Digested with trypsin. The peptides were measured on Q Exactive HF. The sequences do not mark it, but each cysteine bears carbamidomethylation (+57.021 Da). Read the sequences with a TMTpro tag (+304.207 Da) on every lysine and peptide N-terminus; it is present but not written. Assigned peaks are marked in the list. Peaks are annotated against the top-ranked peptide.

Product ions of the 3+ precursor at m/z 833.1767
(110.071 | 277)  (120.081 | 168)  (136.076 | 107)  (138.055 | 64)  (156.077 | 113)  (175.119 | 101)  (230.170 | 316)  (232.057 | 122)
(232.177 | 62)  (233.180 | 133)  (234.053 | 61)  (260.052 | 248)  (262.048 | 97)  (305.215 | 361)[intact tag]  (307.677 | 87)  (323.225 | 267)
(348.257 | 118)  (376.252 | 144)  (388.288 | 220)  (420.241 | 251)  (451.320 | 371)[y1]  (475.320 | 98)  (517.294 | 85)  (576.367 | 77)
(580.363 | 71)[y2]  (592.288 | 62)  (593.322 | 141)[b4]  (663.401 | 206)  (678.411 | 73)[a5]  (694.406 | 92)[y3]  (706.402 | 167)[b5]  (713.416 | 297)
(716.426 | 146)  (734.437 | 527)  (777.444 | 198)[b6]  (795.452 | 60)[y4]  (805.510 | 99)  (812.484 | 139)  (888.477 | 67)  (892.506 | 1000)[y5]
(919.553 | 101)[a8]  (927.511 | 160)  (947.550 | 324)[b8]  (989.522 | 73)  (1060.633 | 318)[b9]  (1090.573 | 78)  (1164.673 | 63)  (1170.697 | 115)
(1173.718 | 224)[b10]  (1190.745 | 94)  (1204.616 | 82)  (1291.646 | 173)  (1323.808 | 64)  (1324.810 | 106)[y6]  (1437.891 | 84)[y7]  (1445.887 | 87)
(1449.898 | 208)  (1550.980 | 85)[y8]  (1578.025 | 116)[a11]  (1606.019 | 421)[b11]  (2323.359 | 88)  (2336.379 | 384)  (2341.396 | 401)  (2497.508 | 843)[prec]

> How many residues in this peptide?
It contains 16 residues.

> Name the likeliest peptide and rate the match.
GGSSIAGLLLKPTNEK (99%)